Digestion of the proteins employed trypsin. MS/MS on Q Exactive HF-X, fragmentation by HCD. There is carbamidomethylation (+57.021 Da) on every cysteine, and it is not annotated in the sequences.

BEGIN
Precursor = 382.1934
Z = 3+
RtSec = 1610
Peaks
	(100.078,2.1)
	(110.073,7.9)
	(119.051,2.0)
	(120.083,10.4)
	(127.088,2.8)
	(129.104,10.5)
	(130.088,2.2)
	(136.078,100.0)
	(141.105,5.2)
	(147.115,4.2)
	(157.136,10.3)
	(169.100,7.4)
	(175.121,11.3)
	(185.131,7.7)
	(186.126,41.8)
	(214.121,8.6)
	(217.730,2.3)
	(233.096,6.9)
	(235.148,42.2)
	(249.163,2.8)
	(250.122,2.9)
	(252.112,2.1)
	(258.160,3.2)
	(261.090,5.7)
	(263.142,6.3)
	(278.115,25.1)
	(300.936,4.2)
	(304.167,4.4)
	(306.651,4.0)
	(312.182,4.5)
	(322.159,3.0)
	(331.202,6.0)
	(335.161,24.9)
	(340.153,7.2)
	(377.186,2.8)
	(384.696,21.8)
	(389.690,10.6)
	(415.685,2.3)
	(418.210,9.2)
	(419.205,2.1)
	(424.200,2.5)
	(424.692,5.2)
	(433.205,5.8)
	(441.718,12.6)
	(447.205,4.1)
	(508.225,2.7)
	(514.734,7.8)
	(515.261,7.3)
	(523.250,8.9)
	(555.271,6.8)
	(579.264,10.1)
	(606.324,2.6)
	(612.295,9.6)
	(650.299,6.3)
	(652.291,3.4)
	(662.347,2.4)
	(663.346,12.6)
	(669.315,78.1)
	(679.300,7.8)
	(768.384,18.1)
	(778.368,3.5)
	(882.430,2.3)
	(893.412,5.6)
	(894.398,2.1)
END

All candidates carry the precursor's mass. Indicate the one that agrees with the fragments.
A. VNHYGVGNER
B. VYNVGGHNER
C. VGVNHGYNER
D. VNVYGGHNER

B (VYNVGGHNER).

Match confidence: 0.99
Peak annotations:
- imm(H), 110.073
- imm(Y), 136.078
- y1, 175.121
- int. NV-CO, 186.126
- int. NV, 214.121
- a2, 235.148
- int. YN-CO, 250.122
- int. HN, 252.112
- b2, 263.142
- int. YN, 278.115
- y2, 304.167
- y5++, 306.651
- y6++, 335.161
- b3, 377.186
- y7++, 384.696
- y3, 418.210
- y8-NH3++, 433.205
- y8++, 441.718
- y9-NH3++, 514.734
- y9++, 523.250
- y4, 555.271
- y5, 612.295
- y6-NH3, 652.291
- y6, 669.315
- y7, 768.384
- y8, 882.430